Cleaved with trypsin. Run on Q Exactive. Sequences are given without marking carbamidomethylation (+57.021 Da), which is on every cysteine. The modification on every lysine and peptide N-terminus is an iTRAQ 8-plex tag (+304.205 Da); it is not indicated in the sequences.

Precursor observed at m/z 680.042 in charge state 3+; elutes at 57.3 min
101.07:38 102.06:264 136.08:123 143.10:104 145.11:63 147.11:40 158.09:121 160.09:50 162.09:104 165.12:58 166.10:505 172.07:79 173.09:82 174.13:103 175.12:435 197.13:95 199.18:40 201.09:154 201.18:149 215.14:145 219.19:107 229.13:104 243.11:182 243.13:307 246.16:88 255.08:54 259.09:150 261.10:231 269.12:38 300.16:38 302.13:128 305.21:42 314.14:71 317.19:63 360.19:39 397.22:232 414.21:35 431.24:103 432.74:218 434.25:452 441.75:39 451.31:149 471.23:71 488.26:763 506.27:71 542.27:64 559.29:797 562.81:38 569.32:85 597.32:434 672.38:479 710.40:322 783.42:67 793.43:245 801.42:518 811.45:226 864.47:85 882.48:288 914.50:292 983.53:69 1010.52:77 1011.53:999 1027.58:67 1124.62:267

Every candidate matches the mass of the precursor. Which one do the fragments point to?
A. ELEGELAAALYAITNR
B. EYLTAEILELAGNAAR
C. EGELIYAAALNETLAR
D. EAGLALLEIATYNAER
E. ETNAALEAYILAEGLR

The peptide is EYLTAEILELAGNAAR (B).

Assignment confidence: confident
Assignments:
1011.53	b6
559.29	y6
488.26	y5
801.42	y8
672.38	y7
434.25	b1
175.12	y1
597.32	b2
710.40	b3
243.13	int(EI)
914.50	y9
882.48	b5
1124.62	b7
102.06	Imm-E
793.43	b4-18
811.45	b4
243.11	int(AGN)
201.09	int(AE)
215.14	int(LT)
302.13	int(TAE)
136.08	Imm-Y
158.09	y1-17
229.13	y2-17
431.24	y4
197.13	int(LT-18)
246.16	y2
864.47	b5-18
569.32	a2
173.09	int(TA)
172.07	int(GN)
314.14	int(AGNA)
471.23	y5-17
983.53	a6
1027.58	y10
542.27	y6-17
317.19	y3
305.21	intact tag
300.16	y3-17
414.21	y4-17